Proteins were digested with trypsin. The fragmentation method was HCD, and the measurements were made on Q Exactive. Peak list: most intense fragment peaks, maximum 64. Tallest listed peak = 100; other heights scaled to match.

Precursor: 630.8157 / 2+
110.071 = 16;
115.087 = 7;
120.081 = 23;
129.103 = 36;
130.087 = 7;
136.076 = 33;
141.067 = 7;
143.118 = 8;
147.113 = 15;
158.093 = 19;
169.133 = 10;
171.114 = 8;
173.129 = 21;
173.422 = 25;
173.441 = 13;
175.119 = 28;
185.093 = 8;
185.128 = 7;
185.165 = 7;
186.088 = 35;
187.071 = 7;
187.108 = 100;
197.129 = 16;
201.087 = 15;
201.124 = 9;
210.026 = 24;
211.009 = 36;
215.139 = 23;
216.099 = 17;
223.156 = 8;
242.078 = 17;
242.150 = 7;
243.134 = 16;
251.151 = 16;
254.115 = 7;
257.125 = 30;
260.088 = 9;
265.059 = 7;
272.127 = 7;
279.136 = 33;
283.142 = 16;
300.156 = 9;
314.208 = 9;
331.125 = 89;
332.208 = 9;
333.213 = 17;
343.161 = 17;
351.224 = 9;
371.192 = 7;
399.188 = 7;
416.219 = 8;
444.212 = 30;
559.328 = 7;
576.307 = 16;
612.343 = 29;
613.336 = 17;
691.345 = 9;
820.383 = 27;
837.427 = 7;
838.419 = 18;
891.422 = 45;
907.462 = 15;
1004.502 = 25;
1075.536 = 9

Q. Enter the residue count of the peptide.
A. A total of 13 residues.

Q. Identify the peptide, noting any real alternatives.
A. NAALAEDVASSGR
Estimated probability: 0.99

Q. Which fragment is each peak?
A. a2 = 158.093, y1 = 175.119, b2 = 186.088, b3 = 257.125, y6 = 576.307, y7 = 691.345, y8 = 820.383, y9 = 891.422, y10 = 1004.502, y11 = 1075.536

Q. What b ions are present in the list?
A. b2 and b3.

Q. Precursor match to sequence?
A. The theoretical m/z is 630.8126, which gives an error of +5.0 ppm.